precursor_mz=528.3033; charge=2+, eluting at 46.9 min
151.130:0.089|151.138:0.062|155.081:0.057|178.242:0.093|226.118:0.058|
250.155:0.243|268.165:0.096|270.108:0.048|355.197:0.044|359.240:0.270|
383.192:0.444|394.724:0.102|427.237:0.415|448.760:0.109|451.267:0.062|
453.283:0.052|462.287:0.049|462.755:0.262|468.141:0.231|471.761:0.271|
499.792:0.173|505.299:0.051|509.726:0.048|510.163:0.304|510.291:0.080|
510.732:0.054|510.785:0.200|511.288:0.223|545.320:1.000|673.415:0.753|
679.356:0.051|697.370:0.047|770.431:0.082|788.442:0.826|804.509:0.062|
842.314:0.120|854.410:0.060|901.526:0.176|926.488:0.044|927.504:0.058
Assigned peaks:
155.081,b2
250.155,b3-H2O
268.165,b3
355.197,a4
359.240,y3
383.192,b4
394.724,y6++
427.237,b7++
451.267,y7++
462.755,b8++
499.792,y8++
511.288,b5
545.320,y4
673.415,y5
679.356,b6-H2O
697.370,b6
770.431,y6-H2O
788.442,y6
901.526,y7
Best hit: GPLDKWRAL
P(correct): 99%
Formula: C49H78N14O12 | Calculated mass: 1054.5924 Da | Explained intensity: 71% | Protein match: Large ribosomal subunit protein uL16 (RPL10, P27635) | Residues: 204-212 | Taxon: Homo sapiens | Measured neutral mass: 1054.592 Da | Residues the ladder does not order: none

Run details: The sample under study is from Homo sapiens. Conditions of this sample: material: CD34-enriched hematopoietic progenitor cells from mobilized blood; clinical group: benign (no hematological malignancy); extract: HLA class I peptides (W6/32 immunoaffinity); method: nano-LC-MS/MS, Orbitrap Fusion Lumos, CID, positive. Enzyme: none (no digestion step). Peptides were fragmented with CID.